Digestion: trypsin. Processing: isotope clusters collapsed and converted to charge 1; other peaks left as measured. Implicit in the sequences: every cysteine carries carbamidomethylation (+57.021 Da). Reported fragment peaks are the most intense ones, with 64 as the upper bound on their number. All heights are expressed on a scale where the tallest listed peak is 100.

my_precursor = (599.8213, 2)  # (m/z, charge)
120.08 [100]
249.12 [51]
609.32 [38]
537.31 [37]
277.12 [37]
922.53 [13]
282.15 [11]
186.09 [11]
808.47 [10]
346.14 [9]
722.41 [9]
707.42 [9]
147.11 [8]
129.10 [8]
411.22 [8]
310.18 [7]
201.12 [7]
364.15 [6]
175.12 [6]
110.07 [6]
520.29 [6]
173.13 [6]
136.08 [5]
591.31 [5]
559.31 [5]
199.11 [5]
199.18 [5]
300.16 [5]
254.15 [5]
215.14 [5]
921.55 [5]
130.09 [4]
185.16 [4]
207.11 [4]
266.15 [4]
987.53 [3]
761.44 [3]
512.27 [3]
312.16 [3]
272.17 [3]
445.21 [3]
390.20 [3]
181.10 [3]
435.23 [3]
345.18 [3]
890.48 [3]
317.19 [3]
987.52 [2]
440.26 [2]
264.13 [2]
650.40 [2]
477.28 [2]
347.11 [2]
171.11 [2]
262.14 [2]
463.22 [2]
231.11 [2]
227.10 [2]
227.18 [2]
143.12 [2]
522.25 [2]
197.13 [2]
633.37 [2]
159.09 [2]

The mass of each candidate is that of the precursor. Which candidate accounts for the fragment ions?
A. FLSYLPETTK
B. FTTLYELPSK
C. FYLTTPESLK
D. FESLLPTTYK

Option D: FESLLPTTYK. Series b and y, matched ions: 1 for A, 2 for B, 1 for C and 9 for D.

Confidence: 99%
Ions assigned: 120.08 -> Imm-F | 129.10 -> y1-18 | 130.09 -> y1-17 | 136.08 -> Imm-Y | 147.11 -> y1 | 171.11 -> internal PT-28 | 173.13 -> internal SL-28 | 181.10 -> internal PT-18 | 199.11 -> internal PT | 199.18 -> internal LL-28 | 201.12 -> internal SL | 227.18 -> internal LL | 249.12 -> a2 | 277.12 -> b2 | 282.15 -> internal PTT-18 | 300.16 -> internal PTT | 310.18 -> y2 | 346.14 -> b3-18 | 364.15 -> b3 | 411.22 -> y3 | 463.22 -> internal PTTY | 512.27 -> y4 | 591.31 -> precursor-17(2+) | 609.32 -> y5 | 722.41 -> y6 | 922.53 -> y8